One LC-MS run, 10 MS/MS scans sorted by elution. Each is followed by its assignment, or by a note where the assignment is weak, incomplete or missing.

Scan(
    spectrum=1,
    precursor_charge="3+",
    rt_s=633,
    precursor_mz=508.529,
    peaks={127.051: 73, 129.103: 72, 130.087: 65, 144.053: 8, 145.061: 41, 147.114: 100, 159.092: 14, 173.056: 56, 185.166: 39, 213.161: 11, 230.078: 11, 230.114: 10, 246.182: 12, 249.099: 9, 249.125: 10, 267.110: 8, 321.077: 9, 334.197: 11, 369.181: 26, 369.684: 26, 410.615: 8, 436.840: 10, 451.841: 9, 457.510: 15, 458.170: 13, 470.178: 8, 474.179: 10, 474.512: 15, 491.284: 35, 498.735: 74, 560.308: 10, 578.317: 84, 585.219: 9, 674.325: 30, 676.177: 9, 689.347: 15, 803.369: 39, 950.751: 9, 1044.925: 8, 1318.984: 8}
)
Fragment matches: no ion series assigned
Assignment: no reliable match

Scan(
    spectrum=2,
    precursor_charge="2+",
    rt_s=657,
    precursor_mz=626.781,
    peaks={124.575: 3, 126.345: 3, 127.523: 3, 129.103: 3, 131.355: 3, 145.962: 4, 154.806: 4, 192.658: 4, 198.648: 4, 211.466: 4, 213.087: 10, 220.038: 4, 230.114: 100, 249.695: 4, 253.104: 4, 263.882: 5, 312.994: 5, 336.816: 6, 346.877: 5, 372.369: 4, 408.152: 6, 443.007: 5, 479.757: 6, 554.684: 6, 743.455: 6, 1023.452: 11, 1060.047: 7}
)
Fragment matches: no ion series assigned
Assignment: no reliable match

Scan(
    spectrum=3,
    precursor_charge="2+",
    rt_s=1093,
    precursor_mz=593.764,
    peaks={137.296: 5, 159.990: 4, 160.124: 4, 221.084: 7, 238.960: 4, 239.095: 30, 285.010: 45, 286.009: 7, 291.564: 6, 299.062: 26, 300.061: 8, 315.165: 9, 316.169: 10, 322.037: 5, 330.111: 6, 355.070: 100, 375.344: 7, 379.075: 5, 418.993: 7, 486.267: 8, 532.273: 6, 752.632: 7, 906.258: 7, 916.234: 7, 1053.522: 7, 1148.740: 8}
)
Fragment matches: no ion series assigned
Assignment: not identified

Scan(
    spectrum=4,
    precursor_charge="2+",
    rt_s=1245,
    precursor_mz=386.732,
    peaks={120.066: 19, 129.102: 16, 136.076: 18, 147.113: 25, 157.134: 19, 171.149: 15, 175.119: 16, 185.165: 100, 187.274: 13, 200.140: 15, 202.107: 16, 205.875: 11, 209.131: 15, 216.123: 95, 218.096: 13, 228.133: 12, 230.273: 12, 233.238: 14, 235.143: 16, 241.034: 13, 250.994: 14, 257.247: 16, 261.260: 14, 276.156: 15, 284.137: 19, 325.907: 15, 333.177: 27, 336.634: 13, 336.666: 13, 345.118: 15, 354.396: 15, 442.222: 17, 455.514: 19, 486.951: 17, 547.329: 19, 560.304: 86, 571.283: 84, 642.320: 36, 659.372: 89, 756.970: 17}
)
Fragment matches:
147.11,y1
276.16,y2
333.18,y3
560.30,y5
659.37,y6
129.10,y1-H2O
185.17,a2
Assignment: IVNLGEK
Probability: 85%
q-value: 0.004

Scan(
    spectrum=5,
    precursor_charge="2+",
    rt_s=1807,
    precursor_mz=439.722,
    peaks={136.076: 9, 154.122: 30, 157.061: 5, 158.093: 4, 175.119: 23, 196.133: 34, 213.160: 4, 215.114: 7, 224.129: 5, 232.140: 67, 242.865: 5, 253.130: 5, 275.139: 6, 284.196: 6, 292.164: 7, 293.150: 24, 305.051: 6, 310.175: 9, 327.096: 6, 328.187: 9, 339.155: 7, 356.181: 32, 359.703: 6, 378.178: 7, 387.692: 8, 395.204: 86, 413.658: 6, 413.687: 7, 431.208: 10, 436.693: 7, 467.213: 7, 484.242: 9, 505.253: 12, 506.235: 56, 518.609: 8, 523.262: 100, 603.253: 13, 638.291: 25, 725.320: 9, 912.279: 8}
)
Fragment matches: no ion series assigned
Assignment: unassigned

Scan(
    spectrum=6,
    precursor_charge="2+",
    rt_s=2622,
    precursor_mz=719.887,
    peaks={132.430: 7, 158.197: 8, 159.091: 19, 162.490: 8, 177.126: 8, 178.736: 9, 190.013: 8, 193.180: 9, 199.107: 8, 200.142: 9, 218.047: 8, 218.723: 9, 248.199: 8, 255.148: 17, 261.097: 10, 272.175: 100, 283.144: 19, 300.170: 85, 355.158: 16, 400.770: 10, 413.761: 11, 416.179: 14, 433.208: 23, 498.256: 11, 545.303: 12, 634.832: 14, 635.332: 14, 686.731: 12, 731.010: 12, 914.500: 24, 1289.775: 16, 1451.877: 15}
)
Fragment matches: no ion series assigned
Assignment: no reliable match

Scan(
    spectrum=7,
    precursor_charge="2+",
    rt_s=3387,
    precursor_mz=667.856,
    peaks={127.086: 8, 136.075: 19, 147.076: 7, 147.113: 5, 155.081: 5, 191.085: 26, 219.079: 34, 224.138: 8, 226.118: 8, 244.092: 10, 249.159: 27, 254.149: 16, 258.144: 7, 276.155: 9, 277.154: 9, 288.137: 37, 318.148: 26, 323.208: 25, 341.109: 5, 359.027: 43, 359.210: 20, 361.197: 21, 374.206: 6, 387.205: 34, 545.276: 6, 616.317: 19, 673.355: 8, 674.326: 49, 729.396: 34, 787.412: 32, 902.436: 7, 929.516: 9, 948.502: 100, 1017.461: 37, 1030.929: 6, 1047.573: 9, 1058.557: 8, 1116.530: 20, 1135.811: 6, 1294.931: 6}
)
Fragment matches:
545.28,y5
616.32,y6
729.40,y7
929.52,y9
1058.56,y10
277.15,b2
249.16,a2
136.08,imm. Y
Assignment: YLESILAANGQR
Probability: 80%

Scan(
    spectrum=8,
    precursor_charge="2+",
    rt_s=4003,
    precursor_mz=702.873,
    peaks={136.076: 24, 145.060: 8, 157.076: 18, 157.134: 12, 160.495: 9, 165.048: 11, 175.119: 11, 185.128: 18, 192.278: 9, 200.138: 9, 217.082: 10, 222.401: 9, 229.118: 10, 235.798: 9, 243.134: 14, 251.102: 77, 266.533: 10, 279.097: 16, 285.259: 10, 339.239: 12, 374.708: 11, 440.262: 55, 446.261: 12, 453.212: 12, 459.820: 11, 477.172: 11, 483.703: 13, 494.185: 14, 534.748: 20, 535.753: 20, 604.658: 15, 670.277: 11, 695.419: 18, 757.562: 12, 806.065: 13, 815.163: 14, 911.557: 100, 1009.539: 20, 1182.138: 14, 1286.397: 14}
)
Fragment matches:
446.26,y4
911.56,y9
279.10,b2
494.19,b5
200.14,y2-H2O
251.10,a2
136.08,imm. Y
Assignment: DYSGAPLGVVEVAK
Probability: 50%

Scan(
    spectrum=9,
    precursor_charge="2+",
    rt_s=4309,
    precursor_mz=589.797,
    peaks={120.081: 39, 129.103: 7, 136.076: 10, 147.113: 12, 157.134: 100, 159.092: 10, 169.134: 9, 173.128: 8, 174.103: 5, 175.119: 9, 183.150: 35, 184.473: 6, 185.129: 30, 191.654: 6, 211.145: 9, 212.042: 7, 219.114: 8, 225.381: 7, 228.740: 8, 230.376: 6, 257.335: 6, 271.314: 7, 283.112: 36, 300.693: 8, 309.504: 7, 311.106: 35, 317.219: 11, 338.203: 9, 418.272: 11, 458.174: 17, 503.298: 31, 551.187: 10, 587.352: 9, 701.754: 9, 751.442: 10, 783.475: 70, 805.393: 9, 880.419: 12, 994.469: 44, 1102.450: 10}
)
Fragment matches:
147.11,y1
317.22,y3
503.30,y4
880.42,y7
994.47,y8
185.13,b2
129.10,y1-H2O
157.13,a2
120.08,imm. F
159.09,imm. W
Assignment: AINDDFWGLK
Probability: 85%
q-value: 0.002

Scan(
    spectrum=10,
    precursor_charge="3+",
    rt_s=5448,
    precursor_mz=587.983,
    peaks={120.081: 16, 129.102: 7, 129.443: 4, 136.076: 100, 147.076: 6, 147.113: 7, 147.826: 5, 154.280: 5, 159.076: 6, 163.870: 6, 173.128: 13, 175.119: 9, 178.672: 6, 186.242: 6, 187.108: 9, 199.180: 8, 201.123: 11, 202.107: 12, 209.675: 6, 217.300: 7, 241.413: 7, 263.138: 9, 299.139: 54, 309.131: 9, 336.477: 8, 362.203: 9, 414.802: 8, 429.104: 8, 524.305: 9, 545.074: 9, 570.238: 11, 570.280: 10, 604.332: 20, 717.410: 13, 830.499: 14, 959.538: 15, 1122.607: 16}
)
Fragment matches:
147.11,y1
604.33,y5
717.41,y6
830.50,y7
959.54,y8
1122.61,y9
129.10,y1-H2O
299.14,a2
173.13,int SI-CO
201.12,int SI
136.08,imm. Y
Assignment: YYSIIYELIDDVKK
Probability: 90%
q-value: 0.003

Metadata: Sample: Candidatus Thiodictyon syntrophicum str. Cad16. Experimental condition: strain: Cad16T; genome: GCA_002813775.1; material: cells from in situ dialysis bag culture; medium: autotrophic Pfennig's medium II; setting: Lake Cadagno chemocline, in situ. enzyme=trypsin. Precursors were fragmented using HCD; instrument: Q Exactive.